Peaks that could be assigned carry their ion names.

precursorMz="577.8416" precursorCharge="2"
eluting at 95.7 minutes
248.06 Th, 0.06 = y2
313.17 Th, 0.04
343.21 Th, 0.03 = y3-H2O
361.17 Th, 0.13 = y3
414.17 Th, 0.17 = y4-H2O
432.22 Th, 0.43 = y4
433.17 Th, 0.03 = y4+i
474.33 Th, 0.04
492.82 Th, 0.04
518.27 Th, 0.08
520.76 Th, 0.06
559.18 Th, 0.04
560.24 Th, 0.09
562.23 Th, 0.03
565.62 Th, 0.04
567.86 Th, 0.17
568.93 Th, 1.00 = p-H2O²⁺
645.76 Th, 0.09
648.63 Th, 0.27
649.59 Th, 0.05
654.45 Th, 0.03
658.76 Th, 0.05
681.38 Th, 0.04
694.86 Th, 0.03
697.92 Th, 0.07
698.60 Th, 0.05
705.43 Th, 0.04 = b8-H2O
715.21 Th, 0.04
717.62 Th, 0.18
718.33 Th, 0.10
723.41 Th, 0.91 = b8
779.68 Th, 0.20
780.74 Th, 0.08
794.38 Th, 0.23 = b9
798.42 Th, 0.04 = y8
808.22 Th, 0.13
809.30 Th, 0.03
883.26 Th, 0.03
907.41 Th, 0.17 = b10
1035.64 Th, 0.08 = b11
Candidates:
* IGVSPLGVAIQT (prob. 0.90)
PTMs: none
Theoretical neutral mass: 1153.6707 Da
Precursor mass error: -1.8 ppm
Explained intensity: 61%
Bond coverage: 5 of 11
Neutral mass: 1153.669 Da

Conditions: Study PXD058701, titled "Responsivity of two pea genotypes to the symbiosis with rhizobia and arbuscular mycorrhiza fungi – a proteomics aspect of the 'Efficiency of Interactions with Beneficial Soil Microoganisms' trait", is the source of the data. Biological source: Lathyrus oleraceus. The sample: strain: k-3358 (low responsive); material: root; treatment: non-inoculated control; time: 4 weeks growth; medium: non-sterile soil. Digestion protease: trypsin. Instrument: LTQ Orbitrap (fragmentation by CID). Expect fragment mass errors of up to 0.5 m/z.